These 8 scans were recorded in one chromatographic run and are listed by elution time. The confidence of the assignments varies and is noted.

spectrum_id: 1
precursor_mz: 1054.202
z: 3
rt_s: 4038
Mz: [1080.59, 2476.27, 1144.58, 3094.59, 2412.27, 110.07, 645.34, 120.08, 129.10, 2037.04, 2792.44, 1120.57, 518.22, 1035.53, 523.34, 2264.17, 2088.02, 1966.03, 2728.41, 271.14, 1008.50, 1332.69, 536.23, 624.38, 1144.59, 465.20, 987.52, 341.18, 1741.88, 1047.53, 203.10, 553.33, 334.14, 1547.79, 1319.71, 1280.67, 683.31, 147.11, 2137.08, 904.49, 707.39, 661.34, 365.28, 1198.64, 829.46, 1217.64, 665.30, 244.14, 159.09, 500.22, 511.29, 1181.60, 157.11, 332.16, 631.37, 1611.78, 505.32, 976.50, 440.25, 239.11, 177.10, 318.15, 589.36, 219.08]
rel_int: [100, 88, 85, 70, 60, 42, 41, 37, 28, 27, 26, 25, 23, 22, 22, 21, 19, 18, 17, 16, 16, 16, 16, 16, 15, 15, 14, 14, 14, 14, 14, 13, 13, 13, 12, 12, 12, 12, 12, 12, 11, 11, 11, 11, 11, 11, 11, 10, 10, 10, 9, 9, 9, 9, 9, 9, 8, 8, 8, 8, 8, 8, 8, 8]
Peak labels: 645.34: y(5), 829.46: y(7), 976.50: y(8), 1047.53: y(9), 1144.58: y(10), 1611.78: y(14), 1966.03: y(17), 2037.04: y(18), 2264.17: y(20), 2476.27: y(22), 203.10: b(2), 465.20: b(4), 536.23: b(5), 683.31: b(6), 1547.79: b(14), 1080.59: y(10)-CH4SO, 1217.64: y(11)-CH4SO, 1181.60: y(21)-NH3++, 2412.27: y(22)-CH4SO, 332.16: b(3)-H2O, 518.22: b(5)-H2O, 665.30: b(6)-H2O, 219.08: internal-AM[Oxidation], 239.11: internal-TH, 334.14: internal-FDA, 341.18: internal-PDK, 440.25: internal-PDKV, 511.29: internal-PDKVA, 624.38: internal-PDKVAI, 110.07: H immonium, 120.08: F immonium
Possible identities: {"TTFDAFPDKVAIQLNDTHPAM[Oxidation]AIPELMR as its M+2 isotope": 0.90}
Mods: oxidation on M21
Protein: Alpha-1,4 glucan phosphorylase (PYGM, A0AAD8CRJ0)

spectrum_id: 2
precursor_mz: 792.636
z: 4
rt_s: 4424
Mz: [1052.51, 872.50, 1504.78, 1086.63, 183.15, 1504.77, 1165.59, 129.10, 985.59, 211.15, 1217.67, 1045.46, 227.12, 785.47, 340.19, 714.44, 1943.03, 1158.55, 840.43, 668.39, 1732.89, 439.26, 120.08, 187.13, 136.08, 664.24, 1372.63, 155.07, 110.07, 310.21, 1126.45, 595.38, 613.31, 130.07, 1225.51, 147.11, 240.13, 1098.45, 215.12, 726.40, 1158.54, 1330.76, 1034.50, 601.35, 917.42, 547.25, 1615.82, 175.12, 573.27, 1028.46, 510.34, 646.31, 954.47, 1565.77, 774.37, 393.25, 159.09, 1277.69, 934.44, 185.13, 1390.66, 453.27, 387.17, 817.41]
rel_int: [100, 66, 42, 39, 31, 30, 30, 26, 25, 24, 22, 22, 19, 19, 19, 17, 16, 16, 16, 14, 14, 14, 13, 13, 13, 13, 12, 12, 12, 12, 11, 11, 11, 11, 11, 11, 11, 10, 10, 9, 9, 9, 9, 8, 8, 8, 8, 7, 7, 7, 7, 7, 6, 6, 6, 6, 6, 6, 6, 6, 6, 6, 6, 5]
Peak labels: 175.12: y(1), 668.39: y(5), 840.43: y(7), 1052.51: y(9), 1165.59: y(10), 1504.78: y(13), 817.41: y(14)++, 1732.89: y(15), 1943.03: y(17), 1126.45: b(10), 1225.51: b(11), 1034.50: y(9)-H2O, 1615.82: y(14)-H2O, 310.21: internal-IVP, 340.19: internal-PEI, 439.26: internal-PIVE, 453.27: internal-PEIL, 110.07: H immonium, 136.08: Y immonium
Possible identities: {"YASIC[Methylthio]Q[Deamidated]QN[Deamidated]GIVPIVEPEILPDGDHDLKR": 0.40, "YASIC[Methylthio]QQ[Deamidated]N[Deamidated]GIVPIVEPEILPDGDHDLKR": 0.40, "something else": 0.20}
Protein: Fructose-bisphosphate aldolase (ALDOC, A0AAD8CTE5)

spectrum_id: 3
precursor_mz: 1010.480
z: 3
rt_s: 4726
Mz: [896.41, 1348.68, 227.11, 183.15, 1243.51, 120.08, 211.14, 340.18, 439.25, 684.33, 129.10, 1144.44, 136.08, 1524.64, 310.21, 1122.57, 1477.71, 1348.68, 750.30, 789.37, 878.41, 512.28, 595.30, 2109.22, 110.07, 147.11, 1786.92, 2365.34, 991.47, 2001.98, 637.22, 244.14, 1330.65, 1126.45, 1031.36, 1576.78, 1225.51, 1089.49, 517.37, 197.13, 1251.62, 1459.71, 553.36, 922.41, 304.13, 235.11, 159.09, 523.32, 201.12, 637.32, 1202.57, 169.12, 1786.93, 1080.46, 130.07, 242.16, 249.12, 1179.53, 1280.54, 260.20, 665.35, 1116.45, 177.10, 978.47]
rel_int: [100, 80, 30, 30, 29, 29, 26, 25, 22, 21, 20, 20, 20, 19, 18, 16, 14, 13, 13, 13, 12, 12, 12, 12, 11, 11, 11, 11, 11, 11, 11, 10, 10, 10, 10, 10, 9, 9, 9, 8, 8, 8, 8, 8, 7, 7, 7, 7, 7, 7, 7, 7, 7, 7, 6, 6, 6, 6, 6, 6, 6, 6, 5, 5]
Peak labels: 147.11: y(1), 260.20: y(2), 512.28: y(4), 684.33: y(6), 896.41: y(8), 1122.57: y(10), 1251.62: y(11), 1348.68: y(12), 1477.71: y(13), 1576.78: y(14), 1786.92: y(16), 235.11: b(2), 1031.36: b(9), 1144.44: b(10), 1243.51: b(11), 878.41: y(8)-H2O, 991.47: y(9)-H2O, 1330.65: y(12)-H2O, 1459.71: y(13)-H2O, 304.13: b(3)-H2O, 1225.51: b(11)-H2O, 1116.45: a(10), 183.15: internal-PI-CO, 197.13: internal-VP, 201.12: internal-SI, 211.14: internal-PI, 310.21: internal-IVP, 340.18: internal-PEI, 637.22: internal-PDGDHD, 665.35: internal-PIVEPE, 110.07: H immonium, 136.08: Y immonium
Possible identities: {"YASIC[Methylthio]QM[Oxidation]N[Deamidated]GIVPIVEPEILPDGDHDLK": 0.85, "YASIC[Methylthio]Q[Deamidated]M[Oxidation]NGIVPIVEPEILPDGDHDLK": 0.10}
Mods: methylthio (MMTS) blocking on C5, oxidation on M7 and deamidation on N8
Protein: Fructose-bisphosphate aldolase (Q76BD9)

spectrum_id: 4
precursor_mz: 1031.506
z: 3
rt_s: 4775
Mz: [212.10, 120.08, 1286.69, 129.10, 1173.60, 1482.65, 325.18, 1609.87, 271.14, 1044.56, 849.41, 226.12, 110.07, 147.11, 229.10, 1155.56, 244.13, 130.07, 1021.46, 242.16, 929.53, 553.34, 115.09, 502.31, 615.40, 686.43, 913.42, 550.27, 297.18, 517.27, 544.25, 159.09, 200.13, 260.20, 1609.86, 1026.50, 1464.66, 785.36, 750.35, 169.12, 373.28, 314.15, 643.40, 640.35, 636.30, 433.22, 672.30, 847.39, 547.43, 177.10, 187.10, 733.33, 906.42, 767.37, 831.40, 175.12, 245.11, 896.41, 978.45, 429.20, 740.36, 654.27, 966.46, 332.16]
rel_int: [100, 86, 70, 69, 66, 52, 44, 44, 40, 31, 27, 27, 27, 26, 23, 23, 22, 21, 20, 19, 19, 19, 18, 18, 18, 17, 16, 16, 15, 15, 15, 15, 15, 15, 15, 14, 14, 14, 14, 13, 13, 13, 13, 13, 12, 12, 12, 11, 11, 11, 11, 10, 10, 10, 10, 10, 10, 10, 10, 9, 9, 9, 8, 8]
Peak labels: 147.11: y(1), 260.20: y(2), 373.28: y(3), 615.40: y(5), 929.53: y(8), 1044.56: y(9), 1173.60: y(10), 1286.69: y(11), 636.30: b(6), 750.35: b(7), 849.41: b(8), 906.42: b(9), 1021.46: b(10), 1482.65: b(15), 332.16: b(3)-NH3, 831.40: b(8)-H2O, 1464.66: b(15)-H2O, 120.08: F immonium
Possible identities: {"YGKDATNVGDEGGFAPNILEN[Deamidated]NEALELLK": 0.95}
Mods: deamidation on N21
Protein: phosphopyruvate hydratase (ENO3, A0AAD8CMU5)

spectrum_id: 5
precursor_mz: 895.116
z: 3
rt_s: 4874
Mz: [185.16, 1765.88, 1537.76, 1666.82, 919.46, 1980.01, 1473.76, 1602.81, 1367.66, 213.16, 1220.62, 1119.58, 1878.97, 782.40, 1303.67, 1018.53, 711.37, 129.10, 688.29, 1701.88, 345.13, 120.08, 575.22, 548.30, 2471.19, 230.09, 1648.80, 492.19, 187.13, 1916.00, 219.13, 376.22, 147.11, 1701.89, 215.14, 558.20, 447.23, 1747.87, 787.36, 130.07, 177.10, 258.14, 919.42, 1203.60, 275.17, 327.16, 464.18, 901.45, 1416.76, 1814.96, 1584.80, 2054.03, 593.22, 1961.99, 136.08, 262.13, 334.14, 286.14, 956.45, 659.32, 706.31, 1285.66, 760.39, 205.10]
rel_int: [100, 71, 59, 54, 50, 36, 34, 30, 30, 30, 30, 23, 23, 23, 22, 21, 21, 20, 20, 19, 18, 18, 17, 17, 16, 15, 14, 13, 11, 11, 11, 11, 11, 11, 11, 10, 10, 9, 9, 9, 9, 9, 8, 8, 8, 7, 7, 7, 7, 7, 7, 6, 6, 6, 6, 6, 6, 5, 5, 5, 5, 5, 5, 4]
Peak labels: 147.11: y(1), 275.17: y(2), 376.22: y(3), 548.30: y(5), 711.37: y(6), 782.40: y(7), 919.46: y(8), 1018.53: y(9), 1119.58: y(10), 1220.62: y(11), 1367.66: y(12), 1537.76: y(14), 1666.82: y(15), 1765.88: y(16), 1878.97: y(17), 1980.01: y(18), 2471.19: y(22), 213.16: b(2), 1203.60: b(11), 258.14: y(2)-NH3, 901.45: y(8)-H2O, 1303.67: y(12)-CH4SO, 1473.76: y(14)-CH4SO, 760.39: y(14)-H2O++, 1602.81: y(15)-CH4SO, 1701.88: y(16)-CH4SO, 1814.96: y(17)-CH4SO, 1916.00: y(18)-CH4SO, 1961.99: y(18)-H2O, 787.36: b(7)-H2O, 1648.80: b(15)-NH3, 1747.87: b(16)-NH3, 185.16: a(2), 215.14: internal-TI, 120.08: F immonium, 136.08: Y immonium
Possible identities: {"VIN[Deamidated]DNFTIVEGLM[Oxidation]TTVHAYTATQK": 0.45, "VINDN[Deamidated]FTIVEGLM[Oxidation]TTVHAYTATQK": 0.30, "VINDNFTIVEGLM[Oxidation]TTVHAYTATQK as its M+1 isotope": 0.20}

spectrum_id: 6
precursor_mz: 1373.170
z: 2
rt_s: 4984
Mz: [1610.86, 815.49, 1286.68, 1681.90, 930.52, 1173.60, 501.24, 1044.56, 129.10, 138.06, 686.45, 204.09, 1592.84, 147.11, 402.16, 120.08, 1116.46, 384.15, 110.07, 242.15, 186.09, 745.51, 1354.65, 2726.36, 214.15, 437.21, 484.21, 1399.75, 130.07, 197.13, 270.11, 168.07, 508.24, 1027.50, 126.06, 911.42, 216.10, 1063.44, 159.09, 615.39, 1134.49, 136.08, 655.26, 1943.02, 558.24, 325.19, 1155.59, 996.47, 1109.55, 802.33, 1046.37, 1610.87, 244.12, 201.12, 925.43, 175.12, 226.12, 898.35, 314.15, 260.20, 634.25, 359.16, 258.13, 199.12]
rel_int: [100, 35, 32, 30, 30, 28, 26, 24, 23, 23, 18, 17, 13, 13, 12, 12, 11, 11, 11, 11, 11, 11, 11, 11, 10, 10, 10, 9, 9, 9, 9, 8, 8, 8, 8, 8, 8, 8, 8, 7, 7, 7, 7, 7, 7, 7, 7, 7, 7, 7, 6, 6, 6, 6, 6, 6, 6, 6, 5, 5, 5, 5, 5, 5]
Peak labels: 147.11: y(1), 260.20: y(2), 686.45: y(6), 815.49: y(7), 930.52: y(8), 1044.56: y(9), 1173.60: y(10), 1286.68: y(11), 1399.75: y(12), 1610.87: y(14), 1681.90: y(15), 1943.02: y(18), 402.16: b(4), 501.24: b(5), 558.24: b(6), 802.33: b(8), 1063.44: b(11), 1134.49: b(12), 1155.59: y(10)-H2O, 1592.84: y(14)-H2O, 384.15: b(4)-H2O, 655.26: b(7)-H2O, 898.35: b(10)-H2O, 1116.46: b(12)-H2O, 216.10: internal-TN, 325.19: internal-PNI, 120.08: F immonium
Possible identities: {"DATNVGDEGGFAPNILENN[Deamidated]EALELLK as its M+1 isotope": 0.90}
Mods: deamidation on N19
Protein: phosphopyruvate hydratase (ENO3, A0AAD8CMU5)

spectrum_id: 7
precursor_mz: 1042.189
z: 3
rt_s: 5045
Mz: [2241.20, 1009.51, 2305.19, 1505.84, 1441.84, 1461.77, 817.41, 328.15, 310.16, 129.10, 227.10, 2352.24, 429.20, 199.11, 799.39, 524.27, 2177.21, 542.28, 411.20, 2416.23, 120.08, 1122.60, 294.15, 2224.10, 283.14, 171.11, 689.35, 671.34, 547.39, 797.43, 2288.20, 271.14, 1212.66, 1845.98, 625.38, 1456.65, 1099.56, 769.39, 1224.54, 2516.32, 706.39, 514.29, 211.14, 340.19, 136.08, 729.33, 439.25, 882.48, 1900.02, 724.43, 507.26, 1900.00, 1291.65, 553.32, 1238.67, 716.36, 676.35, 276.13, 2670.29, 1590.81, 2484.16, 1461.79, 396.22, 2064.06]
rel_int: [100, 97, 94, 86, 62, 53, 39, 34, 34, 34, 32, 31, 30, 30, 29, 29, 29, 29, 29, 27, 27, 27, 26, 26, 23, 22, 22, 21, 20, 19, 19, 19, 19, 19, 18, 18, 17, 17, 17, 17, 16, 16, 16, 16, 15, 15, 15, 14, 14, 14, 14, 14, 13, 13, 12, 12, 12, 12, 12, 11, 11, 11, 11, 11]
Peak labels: 625.38: y(5), 797.43: y(7), 1009.51: y(9), 1122.60: y(10), 1461.77: y(13), 1590.81: y(14), 1900.02: y(17), 1224.54: b(11), 136.08: Y immonium
Possible identities: {"YASIC[Methylthio]QQN[Deamidated]GLVPIVEPEILPDGDHSLLR as its M+1 isotope": 0.80, "something else": 0.20}

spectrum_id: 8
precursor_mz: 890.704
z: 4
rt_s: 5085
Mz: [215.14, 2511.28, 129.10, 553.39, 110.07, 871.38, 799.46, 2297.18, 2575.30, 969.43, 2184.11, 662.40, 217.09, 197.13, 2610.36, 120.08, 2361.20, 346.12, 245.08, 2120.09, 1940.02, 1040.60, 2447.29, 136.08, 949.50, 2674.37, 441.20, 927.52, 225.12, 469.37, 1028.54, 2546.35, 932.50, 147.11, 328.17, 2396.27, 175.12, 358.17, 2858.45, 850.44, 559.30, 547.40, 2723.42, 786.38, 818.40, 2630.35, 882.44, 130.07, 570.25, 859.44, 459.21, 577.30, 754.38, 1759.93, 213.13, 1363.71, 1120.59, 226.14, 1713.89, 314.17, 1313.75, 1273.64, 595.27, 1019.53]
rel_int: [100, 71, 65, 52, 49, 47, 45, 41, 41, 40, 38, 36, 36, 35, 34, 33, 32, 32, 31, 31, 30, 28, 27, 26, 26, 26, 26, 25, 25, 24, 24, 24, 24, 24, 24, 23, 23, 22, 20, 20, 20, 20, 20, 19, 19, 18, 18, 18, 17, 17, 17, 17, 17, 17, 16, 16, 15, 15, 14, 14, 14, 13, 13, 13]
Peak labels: 175.12: y(1), 662.40: y(6), 799.46: y(7), 927.52: y(8), 1040.60: y(9), 882.44: y(15)++, 2120.09: y(18), 859.44: y(22)+++, 459.21: b(4), 225.12: b(2)-H2O, 441.20: b(4)-H2O, 570.25: b(5)-H2O, 215.14: a(2), 346.12: internal-TDE, 110.07: H immonium, 120.08: F immonium
Possible identities: {"ELTDELALVDVIEDKLKGEMM[Dioxidation]DLQHGGLFLR": 0.20, "ELTDELALVDVIEDKLKGEM[Dioxidation]MDLQHGGLFLR": 0.15, "something else": 0.65}

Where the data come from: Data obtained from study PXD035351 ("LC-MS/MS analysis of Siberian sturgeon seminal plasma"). The biological material was derived from Acipenser baerii. Proteomic characterisation of seminal plasma from mature male Siberian sturgeon after hormone-induced spermiation, combining gel-free LC-MS/MS with 2DE and blue native/SDS-PAGE. There are no experimental groups; six males were sampled and each sample was acquired over several MS1 scan ranges. Conditions of this sample: material: seminal plasma; treatment: LH-RH injection. Proteins were cut into peptides with trypsin. Mass spectrometer used: Orbitrap Exploris 480.